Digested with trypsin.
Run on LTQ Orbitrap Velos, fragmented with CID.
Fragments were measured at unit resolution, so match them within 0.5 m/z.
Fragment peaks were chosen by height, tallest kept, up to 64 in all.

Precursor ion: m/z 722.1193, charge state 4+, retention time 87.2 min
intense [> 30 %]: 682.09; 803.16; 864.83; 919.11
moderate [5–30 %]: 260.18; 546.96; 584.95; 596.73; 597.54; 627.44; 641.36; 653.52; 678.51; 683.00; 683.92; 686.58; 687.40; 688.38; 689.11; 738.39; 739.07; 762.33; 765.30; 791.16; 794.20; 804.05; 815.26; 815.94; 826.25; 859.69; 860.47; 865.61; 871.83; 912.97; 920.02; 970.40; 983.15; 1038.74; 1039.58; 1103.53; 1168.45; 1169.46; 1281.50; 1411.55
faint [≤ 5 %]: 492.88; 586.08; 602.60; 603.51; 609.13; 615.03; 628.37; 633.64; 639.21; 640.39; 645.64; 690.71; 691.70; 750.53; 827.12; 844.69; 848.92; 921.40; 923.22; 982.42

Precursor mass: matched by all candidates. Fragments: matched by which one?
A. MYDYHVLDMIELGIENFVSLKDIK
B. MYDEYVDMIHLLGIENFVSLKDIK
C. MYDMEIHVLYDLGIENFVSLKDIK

Result: A, MYDYHVLDMIELGIENFVSLKDIK. The number of matched b and y ions is 19 for A, 12 for B and 15 for C.

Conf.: confident, 99%
Peak annotations: 260.18 [y2], 653.52 [y11^2], 682.09 [y12^2], 738.39 [y13^2], 803.16 [y14^2], 859.69 [y15^2], 826.25 [y21^3], 864.83 [y22^3], 919.11 [y23^3], 1168.45 [b9], 584.95 [b9^2], 1281.50 [b10], 641.36 [b10^2], 762.33 [b12^2], 794.20 [y14-H2O^2], 687.40 [y18-H2O^3 or y18-NH3^3]